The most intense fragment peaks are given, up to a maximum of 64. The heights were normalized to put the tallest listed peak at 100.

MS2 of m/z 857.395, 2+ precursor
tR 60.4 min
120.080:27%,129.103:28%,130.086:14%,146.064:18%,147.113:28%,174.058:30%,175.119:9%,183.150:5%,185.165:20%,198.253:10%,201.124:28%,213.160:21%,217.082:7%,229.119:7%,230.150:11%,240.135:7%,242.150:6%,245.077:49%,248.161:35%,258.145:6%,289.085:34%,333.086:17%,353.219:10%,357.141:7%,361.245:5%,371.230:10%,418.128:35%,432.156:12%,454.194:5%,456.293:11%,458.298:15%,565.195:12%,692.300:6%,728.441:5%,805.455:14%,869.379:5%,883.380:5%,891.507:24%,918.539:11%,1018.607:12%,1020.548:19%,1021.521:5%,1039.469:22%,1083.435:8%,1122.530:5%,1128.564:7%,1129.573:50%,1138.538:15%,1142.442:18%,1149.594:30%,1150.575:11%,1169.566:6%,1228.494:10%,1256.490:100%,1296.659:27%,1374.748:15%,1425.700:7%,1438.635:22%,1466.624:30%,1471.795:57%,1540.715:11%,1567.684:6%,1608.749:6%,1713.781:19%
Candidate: (ac)-MDEFEEYRNPLTK (high, 99%)
Mods: acetylation on the N-terminus
Molecular formula: C75H112N18O26S
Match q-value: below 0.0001
Protein's organism: Schistosoma mansoni
Measured neutral mass: 1712.775 Da
Ions assigned:
120.080:27% (Imm-F),129.103:28% (y1-H2O),130.086:14% (y1-NH3),146.064:18% (a1),147.113:28% (y1),174.058:30% (b1),175.119:9% (unassigned),183.150:5% (unassigned),185.165:20% (unassigned),198.253:10% (unassigned),201.124:28% (unassigned),213.160:21% (unassigned),217.082:7% (internal-DE-CO),229.119:7% (unassigned),230.150:11% (y2-H2O),240.135:7% (unassigned),242.150:6% (unassigned),245.077:49% (internal-DE),248.161:35% (y2),258.145:6% (unassigned),289.085:34% (b2),333.086:17% (unassigned),353.219:10% (unassigned),357.141:7% (unassigned),361.245:5% (y3),371.230:10% (unassigned),418.128:35% (b3),432.156:12% (unassigned),454.194:5% (unassigned),456.293:11% (unassigned),458.298:15% (y4),565.195:12% (b4),692.300:6% (unassigned),728.441:5% (y6),805.455:14% (unassigned),869.379:5% (unassigned),883.380:5% (unassigned),891.507:24% (y7),918.539:11% (unassigned),1018.607:12% (unassigned),1020.548:19% (y8),1021.521:5% (unassigned),1039.469:22% (unassigned),1083.435:8% (unassigned),1122.530:5% (unassigned),1128.564:7% (unassigned),1129.573:50% (unassigned),1138.538:15% (unassigned),1142.442:18% (b8),1149.594:30% (y9),1150.575:11% (unassigned),1169.566:6% (unassigned),1228.494:10% (a9),1256.490:100% (b9),1296.659:27% (y10),1374.748:15% (unassigned),1425.700:7% (y11),1438.635:22% (a11),1466.624:30% (b11),1471.795:57% (unassigned),1540.715:11% (y12),1567.684:6% (b12),1608.749:6% (unassigned),1713.781:19% (p)

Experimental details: The sample was prepared from Schistosoma mansoni. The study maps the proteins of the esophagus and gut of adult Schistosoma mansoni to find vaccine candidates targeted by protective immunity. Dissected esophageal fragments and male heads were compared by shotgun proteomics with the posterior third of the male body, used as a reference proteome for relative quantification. The sample: material: esophageal fragment; time: adult, 45 days after mouse infection. Proteolysis: trypsin.